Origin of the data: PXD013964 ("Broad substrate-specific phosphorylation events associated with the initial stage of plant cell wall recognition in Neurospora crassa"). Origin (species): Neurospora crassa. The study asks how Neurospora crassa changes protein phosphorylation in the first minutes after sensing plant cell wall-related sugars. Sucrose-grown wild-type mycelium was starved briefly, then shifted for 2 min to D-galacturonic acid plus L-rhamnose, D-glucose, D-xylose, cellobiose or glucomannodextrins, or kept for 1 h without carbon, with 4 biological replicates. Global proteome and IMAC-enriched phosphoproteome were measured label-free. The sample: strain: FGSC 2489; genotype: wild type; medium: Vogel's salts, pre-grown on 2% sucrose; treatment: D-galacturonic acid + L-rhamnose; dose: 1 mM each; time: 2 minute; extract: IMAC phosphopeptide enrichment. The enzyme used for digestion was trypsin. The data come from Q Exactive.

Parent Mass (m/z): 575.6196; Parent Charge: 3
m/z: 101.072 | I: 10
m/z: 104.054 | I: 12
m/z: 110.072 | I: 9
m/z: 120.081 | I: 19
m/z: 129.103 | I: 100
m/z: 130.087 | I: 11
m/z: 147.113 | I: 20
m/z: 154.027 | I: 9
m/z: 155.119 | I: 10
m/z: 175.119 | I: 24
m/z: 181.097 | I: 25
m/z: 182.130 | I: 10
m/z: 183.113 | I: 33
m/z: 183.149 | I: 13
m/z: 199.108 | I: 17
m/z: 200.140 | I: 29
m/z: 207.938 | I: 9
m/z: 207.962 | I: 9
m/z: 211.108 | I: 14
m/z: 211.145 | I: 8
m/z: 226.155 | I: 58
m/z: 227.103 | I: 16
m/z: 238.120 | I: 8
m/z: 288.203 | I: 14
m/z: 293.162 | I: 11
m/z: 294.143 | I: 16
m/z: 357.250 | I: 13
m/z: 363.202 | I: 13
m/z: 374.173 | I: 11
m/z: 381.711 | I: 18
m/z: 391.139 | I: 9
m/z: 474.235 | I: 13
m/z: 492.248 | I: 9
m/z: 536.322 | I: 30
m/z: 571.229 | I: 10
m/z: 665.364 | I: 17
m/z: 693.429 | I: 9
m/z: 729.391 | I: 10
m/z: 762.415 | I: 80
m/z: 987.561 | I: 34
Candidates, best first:
* QVT[+79.9663]PTMPKPEFITR	85%
PTMs: phosphorylation on T3
Intensity explained: 39%
Bond coverage: 5 of 13
Protein match: DUF4045 domain-containing protein (NCU00219, Q7RXK8)
Residues: 872-885
Taxon: Neurospora crassa
Observed mass: 1723.837 Da
Order not shown by the fragments: Q1-M6, P7-K8, F11-T13
What each peak is:
m/z: 101.072 | I: 10 a1
m/z: 104.054 | I: 12 Imm-M
m/z: 110.072 | I: 9 unassigned
m/z: 120.081 | I: 19 Imm-F
m/z: 129.103 | I: 100 unassigned
m/z: 130.087 | I: 11 unassigned
m/z: 147.113 | I: 20 unassigned
m/z: 154.027 | I: 9 unassigned
m/z: 155.119 | I: 10 unassigned
m/z: 175.119 | I: 24 y1
m/z: 181.097 | I: 25 unassigned
m/z: 182.130 | I: 10 unassigned
m/z: 183.113 | I: 33 unassigned
m/z: 183.149 | I: 13 unassigned
m/z: 199.108 | I: 17 unassigned
m/z: 200.140 | I: 29 a2
m/z: 207.938 | I: 9 unassigned
m/z: 207.962 | I: 9 unassigned
m/z: 211.108 | I: 14 b2-NH3
m/z: 211.145 | I: 8 unassigned
m/z: 226.155 | I: 58 unassigned
m/z: 227.103 | I: 16 unassigned
m/z: 238.120 | I: 8 unassigned
m/z: 288.203 | I: 14 unassigned
m/z: 293.162 | I: 11 unassigned
m/z: 294.143 | I: 16 unassigned
m/z: 357.250 | I: 13 unassigned
m/z: 363.202 | I: 13 unassigned
m/z: 374.173 | I: 11 int(PEF)
m/z: 381.711 | I: 18 y6 2+
m/z: 391.139 | I: 9 b3-H2O
m/z: 474.235 | I: 13 unassigned
m/z: 492.248 | I: 9 unassigned
m/z: 536.322 | I: 30 y4
m/z: 571.229 | I: 10 unassigned
m/z: 665.364 | I: 17 y5
m/z: 693.429 | I: 9 unassigned
m/z: 729.391 | I: 10 unassigned
m/z: 762.415 | I: 80 y6
m/z: 987.561 | I: 34 y8